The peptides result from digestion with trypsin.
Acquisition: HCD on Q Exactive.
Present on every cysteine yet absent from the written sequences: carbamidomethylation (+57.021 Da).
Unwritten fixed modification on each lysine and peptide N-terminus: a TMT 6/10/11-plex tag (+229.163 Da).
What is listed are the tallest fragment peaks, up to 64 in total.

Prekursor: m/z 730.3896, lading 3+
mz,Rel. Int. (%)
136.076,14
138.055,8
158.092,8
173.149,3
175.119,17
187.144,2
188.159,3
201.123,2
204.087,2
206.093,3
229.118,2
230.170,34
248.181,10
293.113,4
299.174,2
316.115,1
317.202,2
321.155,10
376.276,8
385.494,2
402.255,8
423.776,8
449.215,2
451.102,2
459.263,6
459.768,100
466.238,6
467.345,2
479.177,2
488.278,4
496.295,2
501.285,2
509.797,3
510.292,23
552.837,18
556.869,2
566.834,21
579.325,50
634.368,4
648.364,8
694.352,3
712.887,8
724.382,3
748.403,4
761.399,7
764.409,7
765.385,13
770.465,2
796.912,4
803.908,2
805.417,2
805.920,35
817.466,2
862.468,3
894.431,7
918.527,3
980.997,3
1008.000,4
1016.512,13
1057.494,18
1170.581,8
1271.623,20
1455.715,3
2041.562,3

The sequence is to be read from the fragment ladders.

Precursor (3+) at m/z 730.3896: neutral mass 2188.147 Da.

y series | from C-terminus | start H2O + H+ (19.018):
y1 175.119: +156.101 = R
y3 466.238: +291.119 = a mass that would fit Q + Y
y4 579.325: +113.087 = L/I
y5 694.352: +115.027 = D
y6 765.385: +71.033 = A
y7 894.431: +129.046 = E
y8 1057.494: +163.063 = Y
y9 1170.581: +113.087 = L/I
y10 1271.623: +101.042 = T
Gap between the last y ion and the whole peptide (MH+): 917.53 = residues not identified by this step

From the N-terminus, the b series, with one proton (1.007) as its origin:
b1 317.202: +316.195 = S with the terminal +229.16
b ion 918.527: +601.325 = residues not identified by this step

Together the steps give S[601.325 Da]TLYEADL[291.119 Da]R, with each open stretch written as its mass. Read L as L or I.

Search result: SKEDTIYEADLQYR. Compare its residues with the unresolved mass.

601.325: K(tmt)ED, 601.327 by calculation
291.119: QY, 291.122 by calculation
Calculated mass 2188.142 Da; observed 2188.147 Da.

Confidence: 0.99
Annotation: [(136.076, "immonium Y"), (158.092, "y1-NH3"), (175.119, "y1"), (201.123, "internal DL-CO"), (229.118, "internal DL"), (230.170, "cleaved tag"), (293.113, "internal YE"), (316.115, "internal EAD"), (317.202, "b1"), (321.155, "y2-NH3"), (402.255, "b3++"), (449.215, "y3-NH3"), (459.768, "b4++"), (466.238, "y3"), (479.177, "internal YEAD"), (501.285, "b5-H2O++"), (510.292, "b5++"), (566.834, "b6++"), (579.325, "y4"), (648.364, "b7++"), (694.352, "y5"), (712.887, "b8++"), (724.382, "precursor-H2O+++"), (748.403, "b9++"), (765.385, "y6"), (796.912, "b10-H2O++"), (805.920, "b10++"), (862.468, "b11++"), (894.431, "y7"), (918.527, "b4"), (1057.494, "y8"), (1170.581, "y9"), (1271.623, "y10")]